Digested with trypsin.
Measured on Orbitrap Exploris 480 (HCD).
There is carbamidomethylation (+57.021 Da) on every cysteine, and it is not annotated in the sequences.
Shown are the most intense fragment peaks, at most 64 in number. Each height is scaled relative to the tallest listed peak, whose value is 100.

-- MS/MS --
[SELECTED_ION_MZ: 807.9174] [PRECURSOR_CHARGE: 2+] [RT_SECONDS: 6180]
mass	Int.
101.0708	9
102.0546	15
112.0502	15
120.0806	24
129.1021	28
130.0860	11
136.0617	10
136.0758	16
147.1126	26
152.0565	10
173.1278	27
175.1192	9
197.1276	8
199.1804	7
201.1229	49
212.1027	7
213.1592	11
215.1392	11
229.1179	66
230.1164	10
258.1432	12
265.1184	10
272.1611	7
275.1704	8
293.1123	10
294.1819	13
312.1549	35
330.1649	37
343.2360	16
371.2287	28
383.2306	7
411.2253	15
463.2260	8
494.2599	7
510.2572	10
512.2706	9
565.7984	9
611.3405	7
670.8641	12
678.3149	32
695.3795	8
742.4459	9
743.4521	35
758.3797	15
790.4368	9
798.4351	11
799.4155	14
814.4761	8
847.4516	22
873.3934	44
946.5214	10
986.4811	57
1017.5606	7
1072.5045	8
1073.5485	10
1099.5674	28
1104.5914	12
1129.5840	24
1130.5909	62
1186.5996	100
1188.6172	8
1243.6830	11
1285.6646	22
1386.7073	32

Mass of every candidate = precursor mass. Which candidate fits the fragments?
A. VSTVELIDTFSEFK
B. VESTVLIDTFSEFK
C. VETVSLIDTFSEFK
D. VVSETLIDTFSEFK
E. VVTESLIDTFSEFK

Best fit: C
Tally of matched b and y ions: 8 for A, 10 for B, 12 for C, 8 for D and 9 for E.

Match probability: 99%
Explained peaks: imm(E) (102.05) | imm(F) (120.08) | y1-H2O (129.10) | y1-NH3 (130.09) | y1 (147.11) | a2 (201.12) | b2 (229.12) | y2 (294.18) | b3-H2O (312.15) | b3 (330.16) | b4-H2O (411.23) | y4 (510.26) | b6-H2O (611.34) | y6 (758.38) | y7 (873.39) | y8 (986.48) | y9 (1099.57) | y10 (1186.60) | y11 (1285.66) | y12 (1386.71)